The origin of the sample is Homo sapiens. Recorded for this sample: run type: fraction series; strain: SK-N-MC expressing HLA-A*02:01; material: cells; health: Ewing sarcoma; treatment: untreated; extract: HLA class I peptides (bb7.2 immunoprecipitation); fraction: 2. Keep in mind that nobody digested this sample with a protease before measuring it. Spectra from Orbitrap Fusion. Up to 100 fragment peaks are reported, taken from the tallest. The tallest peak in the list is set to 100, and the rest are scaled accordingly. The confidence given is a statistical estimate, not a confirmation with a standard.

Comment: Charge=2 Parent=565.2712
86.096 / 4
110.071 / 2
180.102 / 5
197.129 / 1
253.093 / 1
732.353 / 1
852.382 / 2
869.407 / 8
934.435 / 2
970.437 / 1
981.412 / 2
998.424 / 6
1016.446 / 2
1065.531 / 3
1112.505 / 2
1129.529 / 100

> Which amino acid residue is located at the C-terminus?
It is leucine or isoleucine (L/I).

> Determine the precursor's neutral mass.
M = (m/z − 1.00728) × 2 = 1128.528 Da.

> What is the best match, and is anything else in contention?
1. LM(+15.99)HDKNNEI, 0.99

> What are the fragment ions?
L/I immonium (86.096) | H immonium (110.071) | b2-CH4SO (197.129) | y6 (732.353) | b7-NH3 (852.382) | b7 (869.407) | b8-CH4SO (934.435) | a8 (970.437) | b8-NH3 (981.412) | b8 (998.424) | y8 (1016.446) | precursor (1129.529)